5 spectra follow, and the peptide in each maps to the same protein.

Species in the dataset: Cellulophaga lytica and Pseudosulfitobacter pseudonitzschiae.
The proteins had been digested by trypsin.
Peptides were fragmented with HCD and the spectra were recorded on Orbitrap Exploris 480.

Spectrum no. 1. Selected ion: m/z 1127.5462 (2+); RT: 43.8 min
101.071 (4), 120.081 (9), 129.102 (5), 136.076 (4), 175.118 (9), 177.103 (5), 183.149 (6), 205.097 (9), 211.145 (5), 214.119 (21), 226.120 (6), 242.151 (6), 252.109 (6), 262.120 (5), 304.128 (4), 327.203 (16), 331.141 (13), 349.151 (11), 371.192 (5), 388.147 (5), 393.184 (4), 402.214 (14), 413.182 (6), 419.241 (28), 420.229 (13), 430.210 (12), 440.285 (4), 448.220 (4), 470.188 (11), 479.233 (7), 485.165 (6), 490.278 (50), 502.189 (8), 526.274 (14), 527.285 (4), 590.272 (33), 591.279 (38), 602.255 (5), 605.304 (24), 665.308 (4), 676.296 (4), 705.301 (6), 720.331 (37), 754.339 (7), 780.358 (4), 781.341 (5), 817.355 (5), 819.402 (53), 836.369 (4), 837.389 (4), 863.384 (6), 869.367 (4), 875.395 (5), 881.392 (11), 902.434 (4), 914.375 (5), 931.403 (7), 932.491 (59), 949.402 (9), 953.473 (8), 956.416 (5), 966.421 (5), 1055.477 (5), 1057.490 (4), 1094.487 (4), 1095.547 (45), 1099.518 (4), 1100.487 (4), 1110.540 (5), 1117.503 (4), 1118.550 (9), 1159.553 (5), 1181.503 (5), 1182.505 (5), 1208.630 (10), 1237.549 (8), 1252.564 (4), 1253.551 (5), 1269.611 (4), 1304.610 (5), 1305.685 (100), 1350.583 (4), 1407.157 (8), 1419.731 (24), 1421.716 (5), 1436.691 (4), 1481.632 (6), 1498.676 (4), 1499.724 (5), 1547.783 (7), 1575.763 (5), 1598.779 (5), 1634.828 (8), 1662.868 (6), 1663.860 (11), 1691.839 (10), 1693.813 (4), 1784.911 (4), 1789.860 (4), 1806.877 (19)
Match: GFGSVN[Deamidated]GSQNPLYIVDDAPFR [firm, 99%]
Fragment matches: 101.071: Q immonium | 120.081: F immonium | 136.076: Y immonium | 175.118: y1 | 177.103: a2 | 183.149: int. PL-CO | 205.097: b2 | 211.145: int. PL | 262.120: b3 | 331.141: b4-H2O | 349.151: b4 | 388.147: int. N[Deamidated]GSQ | 402.214: y3-NH3 | 419.241: y3 | 430.210: b5-H2O | 448.220: b5 | 490.278: y4 | 602.255: b7-H2O | 605.304: y5 | 720.331: y6 | 817.355: b9-H2O | 819.402: y7 | 932.491: y8 | 949.402: b10 | 953.473: y17^2+ | 1095.547: y9 | 1118.550: p-H2O^2+ | 1159.553: b12 | 1208.630: y10 | 1305.685: y11 | 1419.731: y12 | 1547.783: y13 | 1634.828: y14 | 1691.839: y15 | 1789.860: y16-NH3 | 1806.877: y16

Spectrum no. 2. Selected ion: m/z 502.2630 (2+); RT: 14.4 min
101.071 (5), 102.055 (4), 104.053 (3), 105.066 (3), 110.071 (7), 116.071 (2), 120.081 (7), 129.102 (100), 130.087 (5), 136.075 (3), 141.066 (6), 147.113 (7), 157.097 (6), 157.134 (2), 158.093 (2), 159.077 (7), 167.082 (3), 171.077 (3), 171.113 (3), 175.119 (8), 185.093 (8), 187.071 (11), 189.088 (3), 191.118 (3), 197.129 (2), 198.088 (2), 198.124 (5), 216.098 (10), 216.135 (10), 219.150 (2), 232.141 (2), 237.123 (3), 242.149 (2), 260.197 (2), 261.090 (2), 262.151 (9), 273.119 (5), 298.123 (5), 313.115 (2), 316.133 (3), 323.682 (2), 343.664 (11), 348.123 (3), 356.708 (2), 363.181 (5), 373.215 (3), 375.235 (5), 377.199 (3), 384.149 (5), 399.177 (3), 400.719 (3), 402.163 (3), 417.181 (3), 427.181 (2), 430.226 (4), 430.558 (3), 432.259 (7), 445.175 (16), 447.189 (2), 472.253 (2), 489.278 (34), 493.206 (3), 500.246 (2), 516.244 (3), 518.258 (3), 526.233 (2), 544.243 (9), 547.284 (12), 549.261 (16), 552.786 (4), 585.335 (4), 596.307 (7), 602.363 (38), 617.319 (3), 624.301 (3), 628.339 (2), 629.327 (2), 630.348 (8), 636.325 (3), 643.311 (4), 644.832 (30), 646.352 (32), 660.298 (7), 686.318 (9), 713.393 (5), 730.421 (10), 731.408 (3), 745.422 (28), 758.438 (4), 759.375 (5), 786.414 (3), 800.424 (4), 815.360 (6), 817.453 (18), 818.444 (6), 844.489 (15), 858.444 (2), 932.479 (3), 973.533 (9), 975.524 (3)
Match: ADSQINISR [firm, 99%]
Fragment matches: 101.071: Q immonium | 158.093: y1-NH3 | 159.077: a2 | 175.119: y1 | 187.071: b2 | 262.151: y2 | 356.708: y6-H2O^2+ | 375.235: y3 | 384.149: b4-H2O | 400.719: y7-NH3^2+ | 402.163: b4 | 472.253: y4-NH3 | 489.278: y4 | 585.335: y5-NH3 | 602.363: y5 | 713.393: y6-NH3 | 730.421: y6 | 800.424: y7-NH3 | 817.453: y7 | 932.479: y8

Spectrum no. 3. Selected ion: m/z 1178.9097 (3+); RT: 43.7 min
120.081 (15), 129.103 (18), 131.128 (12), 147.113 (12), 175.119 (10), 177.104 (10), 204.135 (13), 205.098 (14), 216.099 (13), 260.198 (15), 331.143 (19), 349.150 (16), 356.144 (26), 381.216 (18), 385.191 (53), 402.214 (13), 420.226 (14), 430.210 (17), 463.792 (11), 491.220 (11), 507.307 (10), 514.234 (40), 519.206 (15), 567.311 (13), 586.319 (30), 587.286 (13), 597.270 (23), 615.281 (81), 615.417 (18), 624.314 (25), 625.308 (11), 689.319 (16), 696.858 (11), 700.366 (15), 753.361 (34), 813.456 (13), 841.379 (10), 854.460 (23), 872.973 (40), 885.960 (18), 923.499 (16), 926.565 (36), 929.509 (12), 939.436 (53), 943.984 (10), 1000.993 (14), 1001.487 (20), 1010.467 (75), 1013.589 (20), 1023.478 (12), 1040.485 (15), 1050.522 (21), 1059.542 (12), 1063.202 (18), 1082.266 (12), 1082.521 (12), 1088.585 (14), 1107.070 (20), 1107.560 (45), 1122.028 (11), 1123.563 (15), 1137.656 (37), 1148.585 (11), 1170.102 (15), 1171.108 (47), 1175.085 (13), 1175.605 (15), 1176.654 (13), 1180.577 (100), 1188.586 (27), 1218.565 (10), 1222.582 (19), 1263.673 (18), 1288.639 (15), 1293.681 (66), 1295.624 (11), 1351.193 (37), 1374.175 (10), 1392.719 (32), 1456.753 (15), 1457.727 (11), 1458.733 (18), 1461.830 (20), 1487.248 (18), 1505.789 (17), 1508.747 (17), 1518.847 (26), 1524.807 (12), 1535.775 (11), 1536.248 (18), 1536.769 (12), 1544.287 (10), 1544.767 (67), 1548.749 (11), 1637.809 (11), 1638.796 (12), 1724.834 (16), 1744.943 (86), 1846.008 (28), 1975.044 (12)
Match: GFGSVNGSQN[Deamidated]PLYIVDDAPFRGSLNDINPNDIK [good, 95%]
Fragment matches: 120.081: F immonium | 129.103: y1-H2O | 147.113: y1 | 177.104: a2 | 205.098: b2 | 260.198: y2 | 331.143: b4-H2O | 349.150: b4 | 430.210: b5-H2O | 586.319: y5 | 700.366: y6 | 813.456: y7 | 885.960: y16^2+ | 1000.993: y18^2+ | 1001.487: y18^2+ isotope | 1050.522: y19^2+ | 1107.070: y20^2+ | 1188.586: y21^2+ | 1293.681: y23^2+ | 1295.624: b25-NH3^2+ | 1351.193: y24^2+ | 1458.733: y26^2+ | 1487.248: y27^2+

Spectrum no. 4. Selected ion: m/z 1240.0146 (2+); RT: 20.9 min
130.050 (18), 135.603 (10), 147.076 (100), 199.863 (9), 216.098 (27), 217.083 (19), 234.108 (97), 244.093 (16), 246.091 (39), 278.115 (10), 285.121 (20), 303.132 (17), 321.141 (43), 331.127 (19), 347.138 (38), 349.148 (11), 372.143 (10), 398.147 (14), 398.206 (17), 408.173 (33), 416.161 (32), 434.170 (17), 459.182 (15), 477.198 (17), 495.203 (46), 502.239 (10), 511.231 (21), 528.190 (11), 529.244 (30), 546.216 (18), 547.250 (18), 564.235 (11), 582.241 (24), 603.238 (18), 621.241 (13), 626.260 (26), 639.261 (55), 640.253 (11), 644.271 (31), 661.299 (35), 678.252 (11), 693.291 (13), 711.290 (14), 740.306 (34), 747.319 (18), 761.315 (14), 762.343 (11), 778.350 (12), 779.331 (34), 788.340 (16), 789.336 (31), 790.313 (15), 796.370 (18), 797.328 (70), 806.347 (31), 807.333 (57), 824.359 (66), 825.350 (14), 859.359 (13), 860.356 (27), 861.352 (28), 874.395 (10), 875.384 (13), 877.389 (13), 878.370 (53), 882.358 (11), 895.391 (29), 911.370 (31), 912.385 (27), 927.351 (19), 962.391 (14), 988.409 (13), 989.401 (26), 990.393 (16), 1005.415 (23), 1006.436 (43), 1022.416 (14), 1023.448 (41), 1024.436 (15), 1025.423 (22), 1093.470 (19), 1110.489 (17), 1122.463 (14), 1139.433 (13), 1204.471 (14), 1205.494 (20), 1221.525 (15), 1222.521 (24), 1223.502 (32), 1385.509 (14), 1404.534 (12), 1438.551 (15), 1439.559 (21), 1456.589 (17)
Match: MNTSLNYAQSETNNNGTGSSSSSQ [firm, 99%]
Fragment matches: 130.050: y1-NH3 | 147.076: y1 | 216.098: y2-H2O | 217.083: y2-NH3 | 234.108: y2 | 246.091: b2 | 278.115: int. NY | 303.132: y3-H2O | 321.141: y3 | 347.138: b3 | 349.148: int. NYA | 408.173: y4 | 416.161: b4-H2O | 434.170: b4 | 459.182: int. ETNN | 477.198: y5-H2O | 495.203: y5 | 529.244: b5-H2O | 547.250: b5 | 582.241: y6 | 621.241: y7-H2O | 639.261: y7 | 644.271: b6-NH3 | 661.299: b6 | 740.306: y8 | 796.370: a7 | 797.328: y9 | 806.347: b7-H2O | 807.333: b7-NH3 | 824.359: b7 | 877.389: b8-H2O | 878.370: b8-NH3 | 895.391: b8 | 911.370: y10 | 1006.436: b9-NH3 | 1023.448: b9 | 1025.423: y11 | 1093.470: b10-NH3 | 1110.489: b10 | 1221.525: b11-H2O | 1438.551: y15-H2O | 1439.559: y15-NH3 | 1456.589: y15

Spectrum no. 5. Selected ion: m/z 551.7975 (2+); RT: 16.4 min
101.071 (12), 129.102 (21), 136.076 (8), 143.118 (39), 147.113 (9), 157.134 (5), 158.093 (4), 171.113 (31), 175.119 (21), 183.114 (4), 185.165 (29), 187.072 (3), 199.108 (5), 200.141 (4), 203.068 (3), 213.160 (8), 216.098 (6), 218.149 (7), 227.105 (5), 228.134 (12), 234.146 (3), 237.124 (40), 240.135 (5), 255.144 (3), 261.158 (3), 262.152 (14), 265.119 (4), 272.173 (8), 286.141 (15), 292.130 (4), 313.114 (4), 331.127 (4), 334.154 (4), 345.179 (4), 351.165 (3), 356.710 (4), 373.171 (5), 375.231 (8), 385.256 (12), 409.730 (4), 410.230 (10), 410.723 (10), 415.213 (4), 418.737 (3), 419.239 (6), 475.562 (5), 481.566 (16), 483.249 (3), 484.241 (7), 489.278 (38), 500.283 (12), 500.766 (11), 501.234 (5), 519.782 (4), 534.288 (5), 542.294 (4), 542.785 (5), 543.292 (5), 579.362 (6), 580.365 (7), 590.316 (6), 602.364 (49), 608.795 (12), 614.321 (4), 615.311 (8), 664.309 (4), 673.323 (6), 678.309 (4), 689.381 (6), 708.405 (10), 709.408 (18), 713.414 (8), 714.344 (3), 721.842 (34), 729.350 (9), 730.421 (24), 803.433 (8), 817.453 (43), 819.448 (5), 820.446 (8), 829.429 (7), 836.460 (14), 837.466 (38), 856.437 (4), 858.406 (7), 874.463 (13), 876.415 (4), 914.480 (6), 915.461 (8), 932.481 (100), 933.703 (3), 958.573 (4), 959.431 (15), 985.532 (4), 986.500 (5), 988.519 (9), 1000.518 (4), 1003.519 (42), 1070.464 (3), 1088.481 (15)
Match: VADSQINISR [firm, 99%]
Fragment matches: 101.071: Q immonium | 143.118: a2 | 158.093: y1-NH3 | 171.113: b2 | 175.119: y1 | 187.072: int. AD | 200.141: int. IN-CO | 203.068: int. DS | 216.098: int. SQ | 228.134: int. IN | 262.152: y2 | 286.141: b3 | 313.114: int. DSQ-H2O | 331.127: int. DSQ | 345.179: a4 | 356.710: y6-H2O^2+ | 373.171: b4 | 375.231: y3 | 489.278: y4 | 501.234: b5 | 602.364: y5 | 614.321: b6 | 730.421: y6 | 817.453: y7 | 915.461: y8-NH3 | 932.481: y8 | 986.500: y9-NH3 | 1003.519: y9

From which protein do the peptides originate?
TonB-dependent receptor plug (Celly_0667, F0RBA0, Cellulophaga lytica).

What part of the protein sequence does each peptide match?
GFGSVNGSQNPLYIVDDAPFR (168-188), GFGSVNGSQNPLYIVDDAPFRGSLNDINPNDIK (168-200), MNTSLNYAQSETNNNGTGSSSSSQ (408-431), VADSQINISR (481-490), ADSQINISR (482-490).

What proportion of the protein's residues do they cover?
67 out of 1087 residues (6%).